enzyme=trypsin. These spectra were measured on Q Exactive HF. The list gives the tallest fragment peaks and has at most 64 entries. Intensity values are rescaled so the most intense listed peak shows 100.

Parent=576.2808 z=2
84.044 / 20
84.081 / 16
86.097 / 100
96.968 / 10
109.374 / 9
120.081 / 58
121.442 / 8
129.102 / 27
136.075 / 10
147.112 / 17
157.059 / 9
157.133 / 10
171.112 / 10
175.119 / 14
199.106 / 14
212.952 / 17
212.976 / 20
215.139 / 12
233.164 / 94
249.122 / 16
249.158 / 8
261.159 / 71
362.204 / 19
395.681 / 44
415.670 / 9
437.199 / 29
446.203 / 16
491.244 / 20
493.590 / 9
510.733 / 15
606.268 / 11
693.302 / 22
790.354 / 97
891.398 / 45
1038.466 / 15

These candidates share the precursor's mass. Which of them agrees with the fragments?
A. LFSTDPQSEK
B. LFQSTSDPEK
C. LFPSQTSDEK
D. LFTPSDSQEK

The answer is D. Matched b and y ion counts: 6 for A, 5 for B, 5 for C and 11 for D.

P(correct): 99%
Peaks accounted for: y1 147.112 | y4 491.244 | y5 606.268 | y6 693.302 | y7 790.354 | y7^2 395.681 | y8 891.398 | y8^2 446.203 | y9 1038.466 | b2 261.159 | b3 362.204 | y1-H2O 129.102 | y8-H2O^2 437.199 | y9-H2O^2 510.733 | a2 233.164 | int TP-CO 171.112 | int TP 199.106 | int FT 249.122 | imm(E-H2O) 84.044 | imm(K-NH3) 84.081 | imm(L/I) 86.097 | imm(F) 120.081